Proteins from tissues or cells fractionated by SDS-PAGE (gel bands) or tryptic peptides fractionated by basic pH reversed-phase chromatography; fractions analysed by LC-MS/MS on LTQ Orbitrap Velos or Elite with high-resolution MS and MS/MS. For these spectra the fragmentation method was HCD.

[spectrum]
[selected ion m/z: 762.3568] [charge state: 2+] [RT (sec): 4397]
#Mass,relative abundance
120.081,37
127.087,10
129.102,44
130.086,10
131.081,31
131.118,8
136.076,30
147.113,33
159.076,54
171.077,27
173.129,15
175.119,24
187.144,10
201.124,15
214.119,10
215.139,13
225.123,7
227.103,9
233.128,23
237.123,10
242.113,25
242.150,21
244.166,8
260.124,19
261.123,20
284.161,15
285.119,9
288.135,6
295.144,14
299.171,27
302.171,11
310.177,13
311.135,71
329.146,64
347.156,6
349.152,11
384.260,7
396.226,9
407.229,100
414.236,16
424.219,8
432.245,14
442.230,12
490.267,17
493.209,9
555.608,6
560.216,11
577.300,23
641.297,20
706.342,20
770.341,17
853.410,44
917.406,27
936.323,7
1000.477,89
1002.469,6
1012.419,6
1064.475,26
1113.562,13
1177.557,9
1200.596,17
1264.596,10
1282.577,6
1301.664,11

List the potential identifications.
SATSIFFESM[Oxidation]PYK
Estimated probability: 0.99

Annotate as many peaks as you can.
imm. F at 120.081, y1-H2O at 129.102, y1-NH3 at 130.086, a2 at 131.081, imm. Y at 136.076, y1 at 147.113, b2 at 159.076, internal-SI-CO at 173.129, internal-SI at 201.124, internal-PY-CO at 233.128, b3-H2O at 242.113, b3 at 260.124, internal-PY at 261.123, internal-TSI-H2O at 284.161, internal-FF at 295.144, internal-TSI at 302.171, y2 at 310.177, b4-H2O at 329.146, b4 at 347.156, y3 at 407.229, b5-H2O at 442.230, y4-CH4SO at 490.267, y5-CH4SO at 577.300, y5 at 641.297, y6-CH4SO at 706.342, y6 at 770.341, y7-CH4SO at 853.410, y7 at 917.406, y8-CH4SO at 1000.477, y8 at 1064.475, y9-CH4SO at 1113.562, y9 at 1177.557, y10-CH4SO at 1200.596, y10 at 1264.596

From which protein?
Serine hydroxymethyltransferase, cytosolic (SHMT1, P34896), residues 161 to 173 (shared; other genes: 1).